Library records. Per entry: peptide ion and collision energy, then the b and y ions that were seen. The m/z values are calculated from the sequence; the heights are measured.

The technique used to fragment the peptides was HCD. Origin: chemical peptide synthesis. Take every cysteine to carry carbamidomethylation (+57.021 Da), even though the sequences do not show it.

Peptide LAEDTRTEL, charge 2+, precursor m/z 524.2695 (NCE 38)
BEGIN PEAKS
#1 132.102,6 y1
#2 185.128,30 b2
#3 362.192,2 y3
#4 518.293,6 y4
#5 619.341,100 y5
#6 734.368,34 y6
#7 863.411,65 y7
#8 916.437,5 b8
#9 934.448,67 y8
END PEAKS

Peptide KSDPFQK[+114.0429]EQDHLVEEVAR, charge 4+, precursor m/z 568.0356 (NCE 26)
BEGIN PEAKS
#1 175.119,3 y1
#2 216.134,2 b2
#3 246.156,5 y2
#4 288.145,2 b5++
#5 331.161,39 b3
#6 345.224,6 y3
#7 351.693,2 y6++
#8 352.174,4 b6++
#9 408.235,1 y7++
#10 428.214,10 b4
#11 473.243,7 b7++
#12 474.267,11 y4
#13 476.764,5 y8++
#14 485.560,6 b11+++
#15 522.934,7 y12+++
#16 523.255,15 b12+++
#17 534.278,3 y9++
#18 537.764,3 b8++
#19 556.278,7 b13+++
#20 565.620,8 y13+++
#21 575.282,20 b5
#22 598.307,12 y10++
#23 599.292,5 b14+++
#24 603.310,34 y5
#25 614.643,2 y14+++
#26 642.306,2 b15+++
#27 646.994,100 y15+++
#28 662.828,36 y11++
#29 685.336,6 y16+++
#30 702.378,29 y6
#31 703.341,13 b6
#32 714.347,16 y17+++
#33 727.837,16 b11++
#34 783.897,40 y12++
#35 784.379,38 b12++
#36 815.462,6 y7
#37 833.913,3 b13++
#38 847.926,13 y13++
#39 898.434,2 b14++
#40 962.955,3 b15++
END PEAKS

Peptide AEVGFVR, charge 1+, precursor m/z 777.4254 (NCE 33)
BEGIN PEAKS
#1 175.119,65 y1
#2 201.087,19 b2
#3 274.187,7 y2
#4 300.155,9 b3
#5 357.177,22 b4
#6 478.277,9 y4
#7 504.245,27 b5
#8 577.346,100 y5
END PEAKS

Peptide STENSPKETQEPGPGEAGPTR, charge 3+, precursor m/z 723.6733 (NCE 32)
BEGIN PEAKS
#1 175.119,4 y1
#2 189.087,11 b2
#3 318.130,3 b3
#4 373.219,5 y3
#5 392.701,60 y8++
#6 421.212,10 y9++
#7 430.241,19 y4
#8 432.173,3 b4
#9 469.738,100 y10++
#10 487.725,2 b9++
#11 501.278,31 y5
#12 519.205,7 b5
#13 551.754,2 b10++
#14 616.276,5 b11++
#15 630.321,11 y6
#16 687.342,23 y7
#17 713.334,29 y14++
#18 744.352,1 b7
#19 777.381,1 y15++
#20 784.395,43 y8
#21 825.908,7 y16++
#22 841.416,42 y9
#23 869.424,4 y17++
#24 873.395,7 b8
#25 926.445,3 y18++
#26 938.469,98 y10
#27 974.443,7 b9
#28 990.966,4 y19++
#29 1067.512,7 y11
#30 1102.501,8 b10
#31 1231.544,19 b11
#32 1296.618,1 y13
#33 1385.618,3 b13
#34 1425.661,2 y14
END PEAKS

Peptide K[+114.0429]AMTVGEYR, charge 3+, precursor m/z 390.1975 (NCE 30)
BEGIN PEAKS
#1 175.119,29 y1
#2 314.182,15 b2
#3 338.182,45 y2
#4 445.223,20 b3
#5 467.225,11 y3
#6 524.246,100 y4
#7 546.270,23 b4
#8 623.315,19 y5
#9 724.362,13 y6
END PEAKS

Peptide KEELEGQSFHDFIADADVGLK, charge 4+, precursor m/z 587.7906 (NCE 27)
BEGIN PEAKS
#1 147.113,7 y1
#2 258.145,2 b2
#3 260.197,3 y2
#4 301.679,3 y6++
#5 317.218,13 y3
#6 359.193,4 y7++
#7 387.187,3 b3
#8 394.711,5 y8++
#9 416.287,13 y4
#10 500.271,4 b4
#11 512.256,1 y14+++
#12 531.314,18 y5
#13 593.280,1 b10++
#14 602.351,25 y6
#15 629.314,7 b5
#16 650.794,30 b11++
#17 686.336,3 b6
#18 717.378,56 y7
#19 724.328,100 b12++
#20 767.880,11 y14++
#21 780.870,42 b13++
#22 788.415,40 y8
#23 814.394,2 b7
#24 816.389,14 b14++
#25 860.420,4 y16++
#26 873.902,14 b15++
#27 901.499,2 y9
#28 909.421,2 b16++
#29 966.934,5 b17++
#30 981.484,2 y18++
END PEAKS

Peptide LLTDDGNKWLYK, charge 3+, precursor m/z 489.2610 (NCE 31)
BEGIN PEAKS
#1 147.113,43 y1
#2 227.175,22 b2
#3 310.176,21 y2
#4 369.221,4 y5++
#5 423.260,7 y3
#6 454.753,7 y7++
#7 512.267,21 y8++
#8 569.780,15 y9++
#9 609.340,8 y4
#10 620.304,100 y10++
#11 676.846,39 y11++
#12 908.499,9 y7
#13 1023.526,10 y8
#14 1138.553,7 y9
END PEAKS

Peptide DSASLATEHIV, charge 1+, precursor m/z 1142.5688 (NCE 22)
BEGIN PEAKS
#1 368.229,24 y3
#2 497.272,6 y4
#3 545.257,2 b6
#4 598.320,11 y5
#5 646.304,1 b7
#6 669.357,8 y6
#7 775.347,3 b8
#8 782.441,4 y7
#9 869.473,3 y8
#10 912.406,48 b9
#11 940.510,2 y9
#12 1025.490,100 b10
#13 1027.542,10 y10
END PEAKS

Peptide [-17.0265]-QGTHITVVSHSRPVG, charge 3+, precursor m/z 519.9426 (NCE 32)
BEGIN PEAKS
#1 272.160,8 y3
#2 311.153,6 b6++
#3 326.680,61 y6++
#4 370.196,46 y7++
#5 407.167,47 b4
#6 419.730,24 y8++
#7 428.262,11 y4
#8 453.738,4 b9++
#9 469.264,7 y9++
#10 515.294,100 y5
#11 519.788,32 y10++
#12 522.267,6 b10++
#13 565.783,2 b11++
#14 576.330,21 y11++
#15 621.299,36 b6
#16 643.834,5 b12++
#17 652.353,50 y6
#18 720.367,56 b7
#19 739.385,80 y7
#20 819.436,22 b8
#21 838.453,16 y8
#22 906.468,11 b9
#23 937.521,2 y9
#24 1038.569,2 y10
END PEAKS

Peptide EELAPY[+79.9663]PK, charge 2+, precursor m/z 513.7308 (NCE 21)
BEGIN PEAKS
#1 244.166,6 y2
#2 259.092,13 b2
#3 292.628,3 y4++
#4 328.146,3 y5++
#5 372.177,7 b3
#6 384.688,6 y6++
#7 443.214,4 b4
#8 487.195,2 y3
#9 584.248,100 y4
#10 655.285,31 y5
#11 768.369,17 y6
END PEAKS

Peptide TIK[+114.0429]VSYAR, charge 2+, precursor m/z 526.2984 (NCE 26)
BEGIN PEAKS
#1 175.119,4 y1
#2 215.139,20 b2
#3 246.156,4 y2
#4 409.219,7 y3
#5 419.233,72 y6++
#6 457.277,24 b3
#7 475.775,14 y7++
#8 496.251,42 y4
#9 556.345,7 b4
#10 595.320,65 y5
#11 643.377,1 b5
#12 837.458,100 y6
#13 877.478,1 b7
#14 950.542,1 y7
END PEAKS

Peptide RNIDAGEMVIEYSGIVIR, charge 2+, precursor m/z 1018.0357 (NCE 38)
BEGIN PEAKS
#1 175.119,69 y1
#2 288.203,5 y2
#3 384.235,6 b3
#4 493.740,6 b9++
#5 499.262,100 b4
#6 557.377,6 y5
#7 614.803,4 b11++
#8 704.879,28 y12++
#9 756.363,25 b7
#10 807.472,27 y7
#11 887.404,14 b8
#12 986.472,30 b9
#13 1049.599,8 y9
#14 1099.556,15 b10
#15 1228.599,23 b11
#16 1279.708,14 y11
#17 1465.772,6 y13
#18 1535.716,6 b14
#19 1536.809,43 y14
END PEAKS

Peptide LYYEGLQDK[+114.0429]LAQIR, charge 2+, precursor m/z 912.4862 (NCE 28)
BEGIN PEAKS
#1 175.119,26 y1
#2 277.155,58 b2
#3 288.203,23 y2
#4 416.262,34 y3
#5 440.218,25 b3
#6 487.299,53 y4
#7 543.307,4 y8++
#8 569.261,13 b4
#9 599.849,5 y9++
#10 600.383,32 y5
#11 626.282,14 b5
#12 628.359,21 y10++
#13 692.881,21 y11++
#14 739.366,13 b6
#15 774.412,100 y12++
#16 842.521,39 y6
#17 855.944,43 y13++
#18 867.425,8 b7
#19 957.548,65 y7
#20 982.452,7 b8
#21 1085.606,86 y8
#22 1198.690,24 y9
#23 1224.589,7 b9
#24 1255.712,95 y10
#25 1337.674,9 b10
#26 1384.754,39 y11
#27 1408.711,5 b11
#28 1536.769,4 b12
#29 1547.818,26 y12
#30 1649.853,3 b13
END PEAKS

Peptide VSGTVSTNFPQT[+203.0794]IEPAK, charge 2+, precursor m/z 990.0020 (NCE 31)
BEGIN PEAKS
#1 147.113,8 y1
#2 187.108,15 b2
#3 218.150,6 y2
#4 244.129,2 b3
#5 315.203,100 y3
#6 345.177,60 b4
#7 444.245,82 y4
#8 531.277,6 b6
#9 557.329,12 y5
#10 632.325,3 b7
#11 746.368,11 b8
#12 893.436,29 b9
#13 989.515,6 y7
#14 990.489,15 b10
#15 1118.548,2 b11
END PEAKS